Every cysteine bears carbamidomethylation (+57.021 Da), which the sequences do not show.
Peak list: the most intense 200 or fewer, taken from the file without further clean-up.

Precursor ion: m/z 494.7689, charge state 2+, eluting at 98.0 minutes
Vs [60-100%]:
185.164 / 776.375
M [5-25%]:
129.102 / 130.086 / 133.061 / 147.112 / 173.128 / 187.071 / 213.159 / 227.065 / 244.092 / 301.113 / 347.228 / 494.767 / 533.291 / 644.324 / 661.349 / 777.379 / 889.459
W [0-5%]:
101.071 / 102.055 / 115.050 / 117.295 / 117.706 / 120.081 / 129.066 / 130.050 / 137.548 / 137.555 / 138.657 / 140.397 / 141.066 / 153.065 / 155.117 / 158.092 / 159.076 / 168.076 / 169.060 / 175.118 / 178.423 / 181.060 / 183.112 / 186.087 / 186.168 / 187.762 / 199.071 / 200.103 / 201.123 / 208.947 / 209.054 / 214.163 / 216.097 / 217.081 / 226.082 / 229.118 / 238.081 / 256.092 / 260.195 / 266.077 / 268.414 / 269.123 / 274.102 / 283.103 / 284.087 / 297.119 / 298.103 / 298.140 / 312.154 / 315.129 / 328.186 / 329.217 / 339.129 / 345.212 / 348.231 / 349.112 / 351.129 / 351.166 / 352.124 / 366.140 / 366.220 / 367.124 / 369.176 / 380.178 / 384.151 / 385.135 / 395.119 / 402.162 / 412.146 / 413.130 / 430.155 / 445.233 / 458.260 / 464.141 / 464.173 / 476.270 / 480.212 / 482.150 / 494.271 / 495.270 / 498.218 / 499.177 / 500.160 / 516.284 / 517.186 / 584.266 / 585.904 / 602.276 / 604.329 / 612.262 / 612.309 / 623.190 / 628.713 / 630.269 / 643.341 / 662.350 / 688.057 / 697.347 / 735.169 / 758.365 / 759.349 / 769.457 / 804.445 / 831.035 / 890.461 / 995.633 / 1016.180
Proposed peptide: VIDQGESIK, probability 0.99
PTMs: none
Chemical formula: C42H73N11O16
Monoisotopic mass: 987.5237 Da
Precursor error: -0.4 ppm
Matched intensity: 80%
Bond coverage: 8 of 8
Source protein: UNC-52/Perlecan, putative (Bm8494, A0A4E9FES7)
Protein's organism: Brugia malayi
Observed mass: 987.523 Da
Fragment assignments:
147.11  y1
260.20  y2
347.23  y3
476.27  y4
533.29  y5
661.35  y6
776.38  y7
889.46  y8
445.23  y8²⁺
213.16  b2
328.19  b3
129.10  y1-H2O
130.09  y1-NH3
329.22  y3-H2O
458.26  y4-H2O
643.34  y6-H2O
644.32  y6-NH3
758.37  y7-H2O
759.35  y7-NH3
380.18  y7-NH3²⁺
185.16  a2
494.77  precursor²⁺
158.09  int(QG-CO)
159.08  int(GE-CO)
169.06  int(GE-H2O)
173.13  int(SI-CO)
183.11  int(SI-H2O)
186.09  int(QG)
187.07  int(GE)
199.07  int(ES-H2O)
201.12  int(SI)
216.10  int(DQ-CO)
217.08  int(ES)
229.12  int(ID)
244.09  int(DQ)
256.09  int(GES-H2O)
274.10  int(GES)
297.12  int(QGE-H2O)
301.11  int(DQG)
315.13  int(QGE)
402.16  int(QGES)
430.16  int(DQGE)
101.07  imm. Q
102.06  imm. E
186.17  a2 iso1
214.16  b2 iso1
348.23  y3 iso1
495.27  precursor²⁺ iso1
662.35  y6 iso1
777.38  y7 iso1
890.46  y8 iso1

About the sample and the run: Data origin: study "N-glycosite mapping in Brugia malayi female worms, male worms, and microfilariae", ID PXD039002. organism=Brugia malayi. Sample conditions: material: whole worms; time: adult male; treatment: PNGase F deglycosylation in 18O water; extract: total tryptic peptides (no enrichment). The peptides result from digestion with trypsin. The mass spectrometer was Q Exactive.